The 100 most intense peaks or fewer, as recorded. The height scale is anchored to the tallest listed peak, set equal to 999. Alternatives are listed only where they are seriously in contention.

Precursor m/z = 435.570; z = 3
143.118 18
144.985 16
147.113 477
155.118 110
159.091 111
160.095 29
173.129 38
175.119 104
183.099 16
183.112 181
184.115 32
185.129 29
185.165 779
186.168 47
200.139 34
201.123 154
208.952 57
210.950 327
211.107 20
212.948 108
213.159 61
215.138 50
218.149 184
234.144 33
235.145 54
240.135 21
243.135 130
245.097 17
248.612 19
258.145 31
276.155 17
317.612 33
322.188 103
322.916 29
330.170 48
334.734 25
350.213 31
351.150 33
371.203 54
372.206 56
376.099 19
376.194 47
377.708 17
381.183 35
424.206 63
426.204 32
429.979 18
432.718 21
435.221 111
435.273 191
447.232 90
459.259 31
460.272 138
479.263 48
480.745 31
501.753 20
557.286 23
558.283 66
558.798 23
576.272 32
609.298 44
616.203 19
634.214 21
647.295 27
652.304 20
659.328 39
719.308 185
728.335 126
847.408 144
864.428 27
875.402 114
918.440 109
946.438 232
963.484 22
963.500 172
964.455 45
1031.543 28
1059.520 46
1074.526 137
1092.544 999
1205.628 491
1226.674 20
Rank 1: VIEVNRDNFAK
Assignment confidence: 99%
Competing matches: -
PTMs: none | Formula: C57H93N17O18 | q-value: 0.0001 | From protein: Target of EGR1 protein 1 (parn-2, Q9NA76) | Species: Caenorhabditis elegans
Labelled peaks:
ion	m/z
y9	1092.54
a2	185.17
y10	1205.63
y1	147.11
y2	218.15
y3^2+	183.11
y8	963.50
y2-NH3	201.12
y7-NH3	847.41
y9-H2O	1074.53
internal-IE	243.14
y7-NH3^2+	424.21
b2	213.16
internal-IE-CO	215.14
y4	479.26
a2 M+1	186.17
y2-H2O	200.14
y5-H2O	576.27
y7	864.43
y7^2+	432.72
y4^2+	240.14

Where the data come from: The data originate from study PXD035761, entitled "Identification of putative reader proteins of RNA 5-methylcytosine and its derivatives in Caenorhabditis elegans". Species: Caenorhabditis elegans. Experimental condition: material: whole worm lysate, RNA bait pulldown; time: gravid adult; medium: NGM plates with E. coli HB101. The peptides result from digestion with trypsin. The spectra were recorded on Q Exactive. Where isotope peaks gave a fragment's charge, it was converted to its singly charged m/z.